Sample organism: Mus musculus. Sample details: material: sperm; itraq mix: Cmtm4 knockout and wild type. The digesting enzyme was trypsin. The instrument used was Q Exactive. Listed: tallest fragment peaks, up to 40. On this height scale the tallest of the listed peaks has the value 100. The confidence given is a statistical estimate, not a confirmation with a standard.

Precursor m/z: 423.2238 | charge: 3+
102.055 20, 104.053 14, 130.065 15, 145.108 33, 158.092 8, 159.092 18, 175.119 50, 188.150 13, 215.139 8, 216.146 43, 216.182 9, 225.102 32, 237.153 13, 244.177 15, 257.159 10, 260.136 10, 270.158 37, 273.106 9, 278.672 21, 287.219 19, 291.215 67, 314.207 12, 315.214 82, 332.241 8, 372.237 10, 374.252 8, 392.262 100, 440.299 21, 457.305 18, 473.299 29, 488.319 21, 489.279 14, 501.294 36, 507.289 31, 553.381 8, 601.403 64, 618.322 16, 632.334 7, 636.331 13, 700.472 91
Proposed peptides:
1. [+144.1021]-AVWMEDTK[+144.1021] - 99%
Monoisotopic mass: 1266.6522 Da
Cleavages seen: 7 of 7
Measured neutral mass: 1266.650 Da
Peak assignments: y2 at 392.262; b2 at 315.214; y1 at 291.215; b1 at 216.146; b3 at 501.294; intact tag at 145.108; y3 at 507.289; a3 at 473.299; imm. E at 102.055; a2 at 287.219; imm. W at 159.092; y4-H2O at 618.322; imm. M at 104.053; y3-H2O at 489.279; y4 at 636.331; a1 at 188.150; y2-H2O at 374.252; b4 at 632.334